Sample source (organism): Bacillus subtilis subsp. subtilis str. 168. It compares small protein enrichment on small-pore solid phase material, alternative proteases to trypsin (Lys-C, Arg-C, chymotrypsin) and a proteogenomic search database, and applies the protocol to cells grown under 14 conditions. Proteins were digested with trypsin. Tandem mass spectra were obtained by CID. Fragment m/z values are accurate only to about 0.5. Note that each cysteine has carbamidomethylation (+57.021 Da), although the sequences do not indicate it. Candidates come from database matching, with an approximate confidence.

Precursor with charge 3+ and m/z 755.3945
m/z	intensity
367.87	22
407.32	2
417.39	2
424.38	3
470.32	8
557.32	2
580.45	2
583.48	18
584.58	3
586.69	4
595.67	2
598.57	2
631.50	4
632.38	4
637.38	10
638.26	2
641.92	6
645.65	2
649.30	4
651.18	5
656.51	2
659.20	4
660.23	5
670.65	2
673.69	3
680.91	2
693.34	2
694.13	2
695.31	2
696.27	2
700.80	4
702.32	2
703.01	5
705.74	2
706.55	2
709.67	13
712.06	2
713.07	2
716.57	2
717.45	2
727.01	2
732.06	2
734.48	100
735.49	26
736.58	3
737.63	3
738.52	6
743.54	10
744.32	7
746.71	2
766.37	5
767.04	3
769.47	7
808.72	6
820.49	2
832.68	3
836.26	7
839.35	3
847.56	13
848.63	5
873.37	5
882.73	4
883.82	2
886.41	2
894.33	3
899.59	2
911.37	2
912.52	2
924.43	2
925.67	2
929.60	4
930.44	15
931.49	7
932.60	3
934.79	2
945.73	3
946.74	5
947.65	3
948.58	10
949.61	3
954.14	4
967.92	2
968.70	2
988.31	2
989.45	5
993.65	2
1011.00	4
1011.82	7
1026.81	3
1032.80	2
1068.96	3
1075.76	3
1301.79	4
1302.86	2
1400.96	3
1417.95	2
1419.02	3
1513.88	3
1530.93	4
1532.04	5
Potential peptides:
- QDYLELWKLEVLPGYQNR (confidence 99%)
Modifications: none
Elemental formula: C105H158N26O30
Monoisotopic mass: 2263.1637 Da
Mass error: -0.9 ppm
Intensity explained: 49%
From protein: Uncharacterized N-acetyltransferase YlbP (ylbP, O34468)
Position in protein: 77-94
Measured neutral mass: 2263.162 Da
Stretches of unproven order: Q1-E5, L6-W7, K8-L9, Y15-R18
Fragment matches:
* 734.48 = y(6)
* 735.49 = y(6) 13C
* 367.87 = y(6)++
* 930.44 = b(7)-H2O
* 709.67 = b(11)++
* 847.56 = y(7)
* 948.58 = b(7)
* 637.38 = y(5)
* 808.72 = y(13)++
* 1532.04 = b(12) 13C
* 946.74 = y(8)
* 848.63 = y(7) 13C
* 1530.93 = b(12)
* 649.30 = b(5)
* 1301.79 = b(10)-NH3
* 947.65 = y(8) 13C
* 1075.76 = y(9)
* 949.61 = b(7) 13C
* 1302.86 = b(10)-NH3 13C
* 580.45 = y(4)
* 638.26 = y(5) 13C